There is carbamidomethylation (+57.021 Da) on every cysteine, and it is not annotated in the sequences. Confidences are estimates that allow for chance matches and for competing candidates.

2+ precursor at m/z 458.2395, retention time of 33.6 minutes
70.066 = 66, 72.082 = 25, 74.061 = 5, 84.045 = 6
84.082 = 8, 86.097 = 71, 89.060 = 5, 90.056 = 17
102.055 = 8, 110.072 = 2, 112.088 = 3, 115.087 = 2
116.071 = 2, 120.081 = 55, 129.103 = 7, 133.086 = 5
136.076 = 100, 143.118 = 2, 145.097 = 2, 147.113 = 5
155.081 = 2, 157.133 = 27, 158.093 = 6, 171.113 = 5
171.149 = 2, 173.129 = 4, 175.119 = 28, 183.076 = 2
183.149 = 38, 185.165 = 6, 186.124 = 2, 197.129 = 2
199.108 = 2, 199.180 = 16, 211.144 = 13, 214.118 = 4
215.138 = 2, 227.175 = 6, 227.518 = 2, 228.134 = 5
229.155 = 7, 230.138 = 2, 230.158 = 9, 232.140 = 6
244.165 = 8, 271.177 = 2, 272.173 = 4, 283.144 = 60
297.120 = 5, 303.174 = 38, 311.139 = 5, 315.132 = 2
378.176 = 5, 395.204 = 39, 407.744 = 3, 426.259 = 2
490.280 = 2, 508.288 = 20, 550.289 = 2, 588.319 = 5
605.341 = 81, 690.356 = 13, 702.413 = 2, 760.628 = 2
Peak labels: [(70.066, "Imm-P"), (86.097, "Imm-L/I"), (112.088, "Imm-R-17"), (120.081, "Imm-F"), (136.076, "Imm-Y"), (158.093, "y1-17"), (175.119, "y1"), (183.149, "internal-PI-28"), (211.144, "internal-PI"), (232.140, "y2"), (283.144, "a2"), (303.174, "y5^2"), (311.139, "b2"), (378.176, "y3-17"), (395.204, "y3"), (490.280, "y4-18"), (508.288, "y4"), (588.319, "y5-17"), (605.341, "y5")]
Top hit: YFPIYGR
Estimated probability: 0.99
Modified residues: none; Chemical formula: C46H62N10O10; Error: -0.6 ppm; Explained intensity: 72%; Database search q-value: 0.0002; From protein: TolB protein protein (MXAN_2422, Q1D9N1); Protein positions: 1043-1049; Species: Myxococcus xanthus; Residues the ladder does not order: Y1-F2

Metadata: The sample analysed here came from Myxococcus xanthus DK 1622. Sample conditions: strain: DK1622 derivative. The protein sample was treated with trypsin for digestion. Instrument = Q Exactive.